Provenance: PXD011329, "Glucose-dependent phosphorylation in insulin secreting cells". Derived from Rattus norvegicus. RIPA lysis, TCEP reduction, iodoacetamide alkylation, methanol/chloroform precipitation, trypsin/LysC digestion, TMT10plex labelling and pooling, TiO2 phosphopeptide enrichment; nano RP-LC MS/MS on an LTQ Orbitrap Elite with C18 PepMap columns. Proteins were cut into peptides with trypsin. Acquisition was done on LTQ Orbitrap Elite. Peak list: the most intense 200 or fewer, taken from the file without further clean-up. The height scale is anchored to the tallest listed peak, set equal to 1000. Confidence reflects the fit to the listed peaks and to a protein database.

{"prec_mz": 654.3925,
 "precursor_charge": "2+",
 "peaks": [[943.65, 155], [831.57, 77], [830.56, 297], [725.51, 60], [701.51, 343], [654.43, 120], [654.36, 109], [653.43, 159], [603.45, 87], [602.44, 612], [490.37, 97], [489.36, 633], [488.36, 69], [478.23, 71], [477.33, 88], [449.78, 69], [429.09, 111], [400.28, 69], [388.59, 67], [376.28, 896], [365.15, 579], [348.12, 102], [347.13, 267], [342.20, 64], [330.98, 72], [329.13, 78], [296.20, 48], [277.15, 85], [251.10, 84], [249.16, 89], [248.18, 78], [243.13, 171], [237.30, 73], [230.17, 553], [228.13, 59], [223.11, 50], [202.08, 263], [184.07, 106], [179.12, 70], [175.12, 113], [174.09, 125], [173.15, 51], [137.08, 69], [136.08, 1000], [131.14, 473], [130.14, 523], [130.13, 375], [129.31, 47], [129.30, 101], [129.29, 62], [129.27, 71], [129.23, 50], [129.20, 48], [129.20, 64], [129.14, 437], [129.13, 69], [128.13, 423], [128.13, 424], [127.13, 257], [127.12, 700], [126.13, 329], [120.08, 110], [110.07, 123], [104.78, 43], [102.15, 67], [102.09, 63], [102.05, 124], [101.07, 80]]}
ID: NSYLEVLLK[+229.1629] (almost certain, 99%)
Modifications: a TMT 6/10/11-plex tag on K9 | Precursor error: +0.4 ppm | Intensity explained: 80% | Backbone bonds with an ion: 7 of 8 | Species: Rattus norvegicus | Measured neutral mass: 1306.770 Da | Residues the ladder does not order: N1-S2
Explained peaks: Imm-E (102.05) | tag reporter (126.13) | tag reporter (127.12) | tag reporter (127.13) | tag reporter (128.13) | tag reporter (128.13) | tag reporter (129.13) | tag reporter (129.14) | tag reporter (130.13) | tag reporter (130.14) | tag reporter (131.14) | Imm-Y (136.08) | Imm-Y 13C (137.08) | a2 (174.09) | b2-H2O (184.07) | b2 (202.08) | internal SY-CO (223.11) | whole tag (230.17) | internal LE (243.13) | internal YL-CO (249.16) | internal SY (251.10) | internal YL (277.15) | internal LEV (342.20) | b3-H2O (347.13) | b3-NH3 (348.12) | b3 (365.15) | y1 (376.28) | b4 (478.23) | y2 (489.36) | y2 13C (490.37) | y3 (602.44) | y3 13C (603.45) | y4 (701.51) | y5 (830.56)